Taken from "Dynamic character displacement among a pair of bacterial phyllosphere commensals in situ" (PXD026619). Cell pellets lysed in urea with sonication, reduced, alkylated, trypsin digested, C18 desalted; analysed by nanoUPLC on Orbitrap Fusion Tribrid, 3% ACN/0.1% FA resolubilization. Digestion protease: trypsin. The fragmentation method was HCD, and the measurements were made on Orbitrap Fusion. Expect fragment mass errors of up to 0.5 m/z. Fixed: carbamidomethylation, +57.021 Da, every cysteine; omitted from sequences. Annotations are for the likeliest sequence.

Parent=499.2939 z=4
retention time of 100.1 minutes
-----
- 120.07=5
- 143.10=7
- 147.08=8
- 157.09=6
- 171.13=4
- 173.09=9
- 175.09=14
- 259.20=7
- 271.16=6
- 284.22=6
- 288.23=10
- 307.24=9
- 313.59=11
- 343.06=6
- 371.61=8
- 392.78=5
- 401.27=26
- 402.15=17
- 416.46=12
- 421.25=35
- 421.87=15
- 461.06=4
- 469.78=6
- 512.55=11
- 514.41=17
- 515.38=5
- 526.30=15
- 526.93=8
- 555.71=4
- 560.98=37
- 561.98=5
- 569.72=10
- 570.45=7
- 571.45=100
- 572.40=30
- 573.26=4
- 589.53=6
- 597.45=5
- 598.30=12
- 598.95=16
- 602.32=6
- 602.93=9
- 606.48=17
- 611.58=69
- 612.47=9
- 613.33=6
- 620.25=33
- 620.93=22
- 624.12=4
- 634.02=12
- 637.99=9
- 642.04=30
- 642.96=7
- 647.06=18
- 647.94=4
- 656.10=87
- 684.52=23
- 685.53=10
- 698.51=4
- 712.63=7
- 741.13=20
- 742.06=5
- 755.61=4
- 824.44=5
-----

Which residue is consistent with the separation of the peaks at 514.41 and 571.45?
The residue matching the gap of 57.04 is glycine (G), residue mass 57.02.

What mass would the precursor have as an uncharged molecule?
From (m/z − 1.00728) × 4 we get 1993.146 Da.

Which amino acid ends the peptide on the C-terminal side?
That is arginine (R).

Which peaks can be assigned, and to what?
175.09 (y1+), 271.16 (y2-NH3+), 288.23 (y2+), 307.24 (b5++), 401.27 (y3+), 421.25 (b7++), 469.78 (b8++), 514.41 (y4+), 515.38 (y4+ M+1), 526.30 (b9++), 560.98 (b10-H2O++), 569.72 (b10++ or b16+++), 571.45 (y5+), 572.40 (y5+ M+1), 611.58 (b11-H2O++), 620.25 (b11++), 642.04 (y17+++), 647.06 (b12-H2O++), 656.10 (b12++), 684.52 (y6+), 685.53 (y6+ M+1), 712.63 (b13++), 741.13 (b14++), 755.61 (y7+), 824.44 (b7-NH3+)

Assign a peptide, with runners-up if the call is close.
ARNRDEVPLSTALGLLLR, 99%

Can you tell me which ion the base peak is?
The ion observed at m/z 571.45 is y5+. It represents the last 5 residues (GLLLR), charge 1+.

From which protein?
Cobaltochelatase subunit CobT (cobT, A0A7Y7QZ02, Sphingomonas sanguinis), residues 132 to 149 (not unique: other genes encoding it, 3).

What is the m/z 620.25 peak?
What appears at m/z 620.25 is b11++, namely the first 11 residues (ARNRDEVPLST), charge 2+.